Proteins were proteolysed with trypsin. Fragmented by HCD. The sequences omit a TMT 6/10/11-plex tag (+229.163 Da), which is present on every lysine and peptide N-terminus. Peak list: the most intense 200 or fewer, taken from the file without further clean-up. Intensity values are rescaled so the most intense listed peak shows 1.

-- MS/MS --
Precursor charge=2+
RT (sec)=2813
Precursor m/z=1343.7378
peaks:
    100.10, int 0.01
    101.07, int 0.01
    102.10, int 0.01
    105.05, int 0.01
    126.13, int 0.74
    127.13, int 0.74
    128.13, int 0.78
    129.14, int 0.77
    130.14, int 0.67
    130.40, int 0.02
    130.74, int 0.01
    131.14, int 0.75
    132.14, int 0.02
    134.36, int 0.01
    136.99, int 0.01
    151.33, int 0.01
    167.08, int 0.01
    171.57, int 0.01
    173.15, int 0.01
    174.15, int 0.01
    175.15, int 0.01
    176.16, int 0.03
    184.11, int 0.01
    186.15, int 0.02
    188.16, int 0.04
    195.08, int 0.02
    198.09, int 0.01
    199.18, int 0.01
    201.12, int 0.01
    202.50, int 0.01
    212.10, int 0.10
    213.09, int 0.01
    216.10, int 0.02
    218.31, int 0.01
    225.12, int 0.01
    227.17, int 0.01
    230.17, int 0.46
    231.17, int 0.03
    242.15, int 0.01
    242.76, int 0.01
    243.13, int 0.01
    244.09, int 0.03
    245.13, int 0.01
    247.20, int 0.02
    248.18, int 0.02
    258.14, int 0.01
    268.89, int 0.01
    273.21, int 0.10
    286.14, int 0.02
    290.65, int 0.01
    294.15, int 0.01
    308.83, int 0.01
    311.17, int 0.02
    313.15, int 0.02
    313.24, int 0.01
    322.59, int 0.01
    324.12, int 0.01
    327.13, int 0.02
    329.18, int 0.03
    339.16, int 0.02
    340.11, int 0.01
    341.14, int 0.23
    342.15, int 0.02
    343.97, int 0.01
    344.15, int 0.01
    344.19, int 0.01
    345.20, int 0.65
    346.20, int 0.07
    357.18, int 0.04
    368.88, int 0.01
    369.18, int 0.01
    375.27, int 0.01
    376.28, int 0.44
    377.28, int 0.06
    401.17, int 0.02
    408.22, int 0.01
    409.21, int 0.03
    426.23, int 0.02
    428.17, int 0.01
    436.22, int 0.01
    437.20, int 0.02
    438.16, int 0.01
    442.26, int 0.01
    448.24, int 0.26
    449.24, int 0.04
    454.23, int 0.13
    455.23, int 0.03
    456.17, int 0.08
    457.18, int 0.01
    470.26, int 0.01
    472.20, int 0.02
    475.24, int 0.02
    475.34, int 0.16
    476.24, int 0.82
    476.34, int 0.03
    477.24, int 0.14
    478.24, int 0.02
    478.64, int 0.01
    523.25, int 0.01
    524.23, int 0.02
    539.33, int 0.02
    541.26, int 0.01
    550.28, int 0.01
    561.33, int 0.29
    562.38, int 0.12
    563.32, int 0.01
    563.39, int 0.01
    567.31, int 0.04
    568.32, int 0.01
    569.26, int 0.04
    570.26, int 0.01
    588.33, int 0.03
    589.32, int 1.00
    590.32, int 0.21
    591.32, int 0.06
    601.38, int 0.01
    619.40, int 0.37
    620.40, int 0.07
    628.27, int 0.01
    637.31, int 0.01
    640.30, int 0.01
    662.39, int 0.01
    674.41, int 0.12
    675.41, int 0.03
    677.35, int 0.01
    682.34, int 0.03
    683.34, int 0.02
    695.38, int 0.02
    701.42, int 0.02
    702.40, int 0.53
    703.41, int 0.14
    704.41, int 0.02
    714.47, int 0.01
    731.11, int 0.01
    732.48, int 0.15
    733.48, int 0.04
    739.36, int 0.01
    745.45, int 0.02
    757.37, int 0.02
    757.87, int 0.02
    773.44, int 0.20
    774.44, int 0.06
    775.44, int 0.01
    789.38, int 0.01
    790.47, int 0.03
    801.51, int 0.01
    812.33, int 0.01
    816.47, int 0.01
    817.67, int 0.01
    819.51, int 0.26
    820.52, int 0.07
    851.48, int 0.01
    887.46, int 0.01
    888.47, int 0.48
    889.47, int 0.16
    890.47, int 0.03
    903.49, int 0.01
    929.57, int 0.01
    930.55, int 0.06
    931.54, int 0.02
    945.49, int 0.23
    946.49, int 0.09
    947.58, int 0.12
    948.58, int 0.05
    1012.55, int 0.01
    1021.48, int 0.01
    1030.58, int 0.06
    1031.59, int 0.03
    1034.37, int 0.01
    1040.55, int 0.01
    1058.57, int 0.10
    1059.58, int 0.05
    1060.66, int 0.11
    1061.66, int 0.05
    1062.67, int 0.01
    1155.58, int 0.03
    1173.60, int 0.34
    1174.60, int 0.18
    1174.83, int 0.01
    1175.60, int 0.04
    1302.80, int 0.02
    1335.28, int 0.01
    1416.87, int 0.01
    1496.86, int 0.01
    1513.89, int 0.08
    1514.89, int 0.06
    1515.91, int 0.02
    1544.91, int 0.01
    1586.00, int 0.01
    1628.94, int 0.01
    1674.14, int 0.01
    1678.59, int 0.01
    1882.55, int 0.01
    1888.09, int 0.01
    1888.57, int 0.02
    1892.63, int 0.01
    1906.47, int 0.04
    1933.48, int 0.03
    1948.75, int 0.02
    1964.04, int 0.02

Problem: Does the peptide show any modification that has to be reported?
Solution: No, none to report.

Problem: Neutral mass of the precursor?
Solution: 2685.461 Da, calculated as (m/z − 1.00728) × 2.

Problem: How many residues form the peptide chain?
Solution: Residue count: 21.

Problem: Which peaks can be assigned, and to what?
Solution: b3 (589.32), b2 (476.24), reporter (128.13), reporter (129.14), reporter (131.14), reporter (126.13), reporter (127.13), reporter (130.14), b1 (345.20), b4 (702.40), b6 (888.47), intact tag (230.17), y1 (376.28), y4 (619.40), b9 (1173.60), a3 (561.33), a2 (448.24), y6 (819.51), b7 (945.49), int. PNE (341.14), b3 13C (590.32), b5 (773.44), b9 13C (1174.60), b6 13C (889.47), y2 (475.34), y5 (732.48), b4 13C (703.41), b2 13C (477.24), int. PNEL (454.23), y7 (947.58), a4 (674.41), y3 (562.38), y8 (1060.66), int. PN (212.10), b8 (1058.57), b7 13C (946.49), int. DPNE (456.17), y12 (1513.89), b1 13C (346.20), y4 13C (620.40), y1 13C (377.28), y12 13C (1514.89), b5 13C (774.44), a8 (1030.58), y7-NH3 (930.55), b8 13C (1059.58), y8 13C (1061.66), y7 13C (948.58), y5 13C (733.48), int. PNELL (567.31), int. NEL (357.18), b9 13C2 (1175.60), a2 13C (449.24), int. NE (244.09), b6 13C2 (890.47), intact tag 13C (231.17), a4 13C (675.41), int. LQS (329.18), a8 13C (1031.59), int. PNEL 13C (455.23), b4 13C2 (704.41), int. PNE 13C (342.15), int. LQS-H2O (311.17), int. NEL-H2O (339.16), int. DPN (327.13), int. DGID (401.17), int. DGI (286.14), int. QS (216.10), reporter 13C (132.14), a5 (745.45), b5 13C2 (775.44), int. ML (245.13), y3 13C (563.39), int. DP (213.09), y7-H2O (929.57), int. DPNE 13C (457.18), int. QS-H2O (198.09), int. LI (227.17), int. LLQS (442.26), int. SLG (258.14), int. LQ (242.15), int. LI-CO (199.18), int. SL (201.12), y4-H2O (601.38), int. NELL (470.26), Q immonium (101.07), int. PN-CO (184.11), y5-H2O (714.47)

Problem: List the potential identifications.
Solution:
1. DMLIADGIDPNELLQSLGSVK (90%)

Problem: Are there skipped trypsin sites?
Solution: Missed cleavages: none.